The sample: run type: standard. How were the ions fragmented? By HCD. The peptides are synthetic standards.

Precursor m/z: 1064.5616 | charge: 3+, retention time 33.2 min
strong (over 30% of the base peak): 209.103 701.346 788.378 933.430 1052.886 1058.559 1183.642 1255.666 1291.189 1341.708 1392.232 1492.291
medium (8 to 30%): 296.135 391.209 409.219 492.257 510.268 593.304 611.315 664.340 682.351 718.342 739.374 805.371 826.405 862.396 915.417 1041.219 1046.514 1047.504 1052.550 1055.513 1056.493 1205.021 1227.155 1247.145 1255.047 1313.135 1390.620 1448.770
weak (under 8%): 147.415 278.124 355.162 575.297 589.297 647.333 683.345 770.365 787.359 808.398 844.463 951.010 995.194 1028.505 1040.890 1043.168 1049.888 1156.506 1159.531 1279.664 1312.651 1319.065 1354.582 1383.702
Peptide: AHSLTTAGSPNLAAGTSSPIRPVSSPVLSSSNK, probability 90%
PTMs: none | Elemental formula: C135H227N41O48 | Calculated mass: 3190.6582 Da | Precursor error: +1.5 ppm | Observed mass: 3190.663 Da | Order not fixed by the main ion series: A1-H2, P10-K33
Explained peaks: b2 at 209.103, b3-H2O at 278.124, b3 at 296.135, b4-H2O at 391.209, b4 at 409.219, b5-H2O at 492.257, b5 at 510.268, b6-H2O at 593.304, b6 at 611.315, b7-H2O at 664.340, b7 at 682.351, b8 at 739.374, b9-H2O at 808.398, b9 at 826.405, y31+++ at 995.194, precursor-H2O+++ at 1058.559, y24++ at 1183.642, y25++ at 1227.155, y26-NH3++ at 1247.145, y26++ at 1255.666, y27++ at 1291.189, y28++ at 1341.708, y29++ at 1392.232, y30++ at 1448.770, y31++ at 1492.291